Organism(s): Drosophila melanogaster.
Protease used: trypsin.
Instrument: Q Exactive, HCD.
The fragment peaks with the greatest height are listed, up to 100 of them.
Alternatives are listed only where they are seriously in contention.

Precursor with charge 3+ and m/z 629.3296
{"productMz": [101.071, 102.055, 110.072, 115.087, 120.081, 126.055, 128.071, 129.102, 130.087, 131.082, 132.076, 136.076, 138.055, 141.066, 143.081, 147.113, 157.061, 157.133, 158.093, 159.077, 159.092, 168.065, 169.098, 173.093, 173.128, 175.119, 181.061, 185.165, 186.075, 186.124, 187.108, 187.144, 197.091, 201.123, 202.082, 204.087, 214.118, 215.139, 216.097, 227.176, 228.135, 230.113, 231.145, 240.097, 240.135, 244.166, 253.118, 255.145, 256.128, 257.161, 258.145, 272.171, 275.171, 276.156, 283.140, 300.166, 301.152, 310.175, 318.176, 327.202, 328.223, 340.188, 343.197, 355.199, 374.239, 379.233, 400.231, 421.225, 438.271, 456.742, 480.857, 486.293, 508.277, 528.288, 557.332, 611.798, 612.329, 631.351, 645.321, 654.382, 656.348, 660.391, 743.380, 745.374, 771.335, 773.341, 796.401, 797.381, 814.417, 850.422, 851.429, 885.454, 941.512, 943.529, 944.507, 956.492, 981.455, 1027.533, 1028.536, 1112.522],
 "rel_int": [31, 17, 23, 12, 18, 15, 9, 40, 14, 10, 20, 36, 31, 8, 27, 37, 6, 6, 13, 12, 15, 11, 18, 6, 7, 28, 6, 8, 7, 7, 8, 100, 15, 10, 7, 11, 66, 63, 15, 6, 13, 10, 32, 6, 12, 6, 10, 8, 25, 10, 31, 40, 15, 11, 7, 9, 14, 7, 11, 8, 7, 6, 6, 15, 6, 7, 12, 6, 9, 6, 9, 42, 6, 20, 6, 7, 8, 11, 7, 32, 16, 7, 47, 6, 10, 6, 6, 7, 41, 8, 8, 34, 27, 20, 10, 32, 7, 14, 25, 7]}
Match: TIITQSNTAAAASQQQPR
Probability correct: 99%
Molecular formula: C77H132N26O29; Calculated monoisotopic mass: 1884.9654 Da; Precursor mass error: +0.9 ppm; Share of listed intensity explained: 37%; Backbone bonds with an ion: 13 of 17; Protein match: Negative elongation factor A (Nelf-A, Q86NP2); Protein positions: 1062-1079; Organism: Drosophila melanogaster; Neutral mass: 1884.967 Da
Fragment annotation: 101.07 imm(Q), 158.09 y(1)-NH3, 175.12 y(1), 187.14 a(2), 214.12 internal AAA, 215.14 b(2), 230.11 internal AAS, 255.15 y(2)-NH3, 272.17 y(2), 301.15 internal AAAS, 328.22 b(3), 343.20 internal ITQ, 400.23 y(3), 528.29 y(4), 557.33 b(5), 656.35 y(5), 743.38 y(6), 796.40 y(7)-H2O, 814.42 y(7), 885.45 y(8), 956.49 y(9), 1027.53 y(10)